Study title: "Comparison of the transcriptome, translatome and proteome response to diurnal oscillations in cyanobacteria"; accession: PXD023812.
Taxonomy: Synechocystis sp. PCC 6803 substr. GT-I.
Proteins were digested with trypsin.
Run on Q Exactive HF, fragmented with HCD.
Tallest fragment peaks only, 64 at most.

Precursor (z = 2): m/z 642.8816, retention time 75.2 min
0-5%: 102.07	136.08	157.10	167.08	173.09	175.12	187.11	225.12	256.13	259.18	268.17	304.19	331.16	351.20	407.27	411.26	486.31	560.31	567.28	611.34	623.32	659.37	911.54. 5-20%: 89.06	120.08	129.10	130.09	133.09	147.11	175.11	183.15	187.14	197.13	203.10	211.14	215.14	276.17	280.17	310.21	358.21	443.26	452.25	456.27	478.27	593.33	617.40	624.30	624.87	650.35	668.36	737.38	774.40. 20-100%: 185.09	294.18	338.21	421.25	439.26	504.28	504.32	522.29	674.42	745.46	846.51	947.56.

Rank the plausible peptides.
[Gln->pyro-Glu]-QLLTTAGLPLFK
Conf.: very high, 99%
Alternative assignments: nothing close

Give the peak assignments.
504.32 → y4
745.46 → y7
674.42 → y6
846.51 → y8
294.18 → y2
522.29 → b5-H2O
338.21 → b3
185.09 → TT-H2O internal
947.56 → y9
439.26 → b4
421.25 → b4-H2O
147.11 → y1
215.14 → LT internal
197.13 → a2
593.33 → b6-H2O
211.14 → LP internal
310.21 → a3
187.14 → LT-CO internal
130.09 → y1-NH3
358.21 → PLF internal
120.08 → Imm-F
175.11 → TT-CO internal
668.36 → b7
203.10 → TT internal
129.10 → y1-H2O
650.35 → b7-H2O
617.40 → y5
276.17 → y2-H2O
183.15 → LP-CO internal
268.17 → GLP internal
331.16 → TTAG internal
486.31 → y4-H2O
173.09 → TA internal
411.26 → a4
225.12 → b2
611.34 → b6
407.27 → y3

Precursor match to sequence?
Theoretical m/z = 642.8817, thus error = -0.2 ppm.

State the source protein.
ParA family chromosome partitioning protein (sll6036, Q6YRW8), residues 143 to 154; the same sequence is also encoded elsewhere (other genes: 1).